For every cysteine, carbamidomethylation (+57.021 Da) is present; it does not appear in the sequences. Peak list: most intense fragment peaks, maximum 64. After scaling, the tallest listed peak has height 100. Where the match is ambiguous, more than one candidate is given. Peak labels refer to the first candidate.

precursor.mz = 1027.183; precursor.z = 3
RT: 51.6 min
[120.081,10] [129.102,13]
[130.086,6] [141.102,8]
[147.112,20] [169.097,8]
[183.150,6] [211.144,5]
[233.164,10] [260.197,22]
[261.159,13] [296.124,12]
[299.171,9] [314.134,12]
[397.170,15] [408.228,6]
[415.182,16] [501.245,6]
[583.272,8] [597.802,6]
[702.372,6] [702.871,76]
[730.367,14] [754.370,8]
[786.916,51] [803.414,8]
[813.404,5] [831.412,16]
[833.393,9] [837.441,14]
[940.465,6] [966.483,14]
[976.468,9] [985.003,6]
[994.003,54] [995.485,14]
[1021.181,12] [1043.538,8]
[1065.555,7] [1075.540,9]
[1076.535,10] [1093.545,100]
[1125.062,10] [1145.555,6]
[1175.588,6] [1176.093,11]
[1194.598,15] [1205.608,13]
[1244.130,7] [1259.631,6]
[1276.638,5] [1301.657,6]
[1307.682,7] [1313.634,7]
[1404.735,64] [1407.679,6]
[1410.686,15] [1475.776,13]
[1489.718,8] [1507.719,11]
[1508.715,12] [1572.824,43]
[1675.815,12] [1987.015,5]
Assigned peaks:
y1 +K	147.112
y2 +L	260.197
y7	966.483
y9 +VE	1194.598
y9^2	597.802
y10 +L	1307.682
y11 +P	1404.735
y11^2	702.871
y12 +A	1475.776
y13 +P	1572.824
y13^2	786.916
y14^2 +T	837.441
y17 +PSE	1987.015
y17^2	994.003
y18^2 +V	1043.538
y19^2 +Y	1125.062
y20^2 +T	1175.588
y21^2 +H	1244.130
y24^3 +FAN	940.465
b2 +IF	261.159
b3 +F	408.228
b6 +ANH	730.367
b7 +T	831.412
b9 +YV	1093.545
b13	1507.719
b13^2	754.370
b15 +PA	1675.815
b24^2	1410.686
y1-H2O	129.102
y1-NH3	130.086
y17-H2O^2	985.003
b7-H2O	813.404
b8-H2O	976.468
b9-H2O	1075.540
b11-H2O	1259.631
b13-H2O	1489.718
a2	233.164
a6	702.372
a7	803.414
a9	1065.555
prec-H2O^3	1021.181
internal-PA-CO	141.102
internal-PA	169.097
internal-PL-CO	183.150
internal-PL	211.144
internal-PSE-H2O	296.124
internal-PSE	314.134
internal-PSET	415.182
internal-HTYV	501.245
internal-PSETPA	583.272
immonium F	120.081
b9-H2O 13C	1076.535
y20^2 13C	1176.093
b13 13C	1508.715
Proposed sequence: IFFANHTYVPSETPAPLVEYREEELK
ID confidence: very strong
Chemical formula: C143H211N33O43
Theoretical neutral mass: 3078.5339 Da
Explained intensity: 90%
Backbone bonds with an ion: 16 of 25
Neutral mass: 3078.527 Da
Residues whose order the peaks leave open: I1-F2, A4-N5, P10-E12, V18-E19, Y20-E24

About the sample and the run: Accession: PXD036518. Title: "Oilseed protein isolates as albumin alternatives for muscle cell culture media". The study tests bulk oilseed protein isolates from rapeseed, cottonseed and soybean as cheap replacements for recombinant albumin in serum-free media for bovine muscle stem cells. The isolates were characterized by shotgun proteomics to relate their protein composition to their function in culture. Recorded for this sample: organism: Glycine max; material: soybean protein isolate; extract: alkaline extraction, acid precipitation, soluble at pH 7.2, ultrafiltration 3 kDa. Digestion was done with trypsin. For these measurements the instrument was Orbitrap Exploris 480 and fragmentation was done by HCD.